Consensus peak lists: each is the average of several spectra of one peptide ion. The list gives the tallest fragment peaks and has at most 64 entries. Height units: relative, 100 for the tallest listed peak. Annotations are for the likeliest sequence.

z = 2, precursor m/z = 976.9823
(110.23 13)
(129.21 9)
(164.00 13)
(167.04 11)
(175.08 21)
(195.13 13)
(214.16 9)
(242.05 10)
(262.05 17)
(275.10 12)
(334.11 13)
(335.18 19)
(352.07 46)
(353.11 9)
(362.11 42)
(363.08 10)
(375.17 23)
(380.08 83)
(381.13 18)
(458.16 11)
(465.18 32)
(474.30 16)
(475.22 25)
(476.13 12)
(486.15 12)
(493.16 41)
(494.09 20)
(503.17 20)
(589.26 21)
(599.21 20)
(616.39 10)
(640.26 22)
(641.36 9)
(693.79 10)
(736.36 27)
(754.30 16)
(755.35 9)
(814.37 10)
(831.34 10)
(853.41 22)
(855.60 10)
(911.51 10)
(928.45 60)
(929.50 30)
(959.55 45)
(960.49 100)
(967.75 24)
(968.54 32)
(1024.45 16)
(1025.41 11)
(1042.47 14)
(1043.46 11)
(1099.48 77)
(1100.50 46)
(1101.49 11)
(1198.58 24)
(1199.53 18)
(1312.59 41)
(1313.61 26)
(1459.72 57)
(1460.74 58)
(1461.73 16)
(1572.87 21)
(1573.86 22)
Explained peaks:
m/z 175.08: y1 +R
m/z 375.17: y3 +TV
m/z 474.30: y4 +V
m/z 831.34: y7 +NNE
m/z 928.45: y8 +P
m/z 1043.46: y9 +N[+0.9840]
m/z 1100.50: y10 +G
m/z 1199.53: y11 +V
m/z 1313.61: y12 +N
m/z 1460.74: y13 +F
m/z 1573.86: y14 +I
m/z 380.08: b4
m/z 493.16: b5 +I
m/z 640.26: b6 +F
m/z 754.30: b7 +N
m/z 853.41: b8 +V
m/z 814.37: y7-NH3
m/z 911.51: y8-NH3
m/z 362.11: b4-H2O
m/z 475.22: b5-H2O
m/z 736.36: b7-H2O
m/z 352.07: a4
m/z 465.18: a5
m/z 967.75: p-H2O++
m/z 381.13: b4 isotope
m/z 641.36: b6 isotope
m/z 755.35: b7 isotope
m/z 929.50: y8 isotope
m/z 1101.49: y10 isotope
m/z 1461.73: y13 isotope
Suggested sequence: ANGHIFNVGN[+0.9840]PNNEVTVR 0.80; alternatively ANGHIFNVGNPNN[+0.9840]EVTVR 0.10; alternatively ANGHIFNVGNPN[+0.9840]NEVTVR 0.05
These differ only in where the modification sits.

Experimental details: Derived from Zea mays. Fragmentation mode: HCD. Low-resolution MS/MS; allow 0.5 m/z on fragment masses.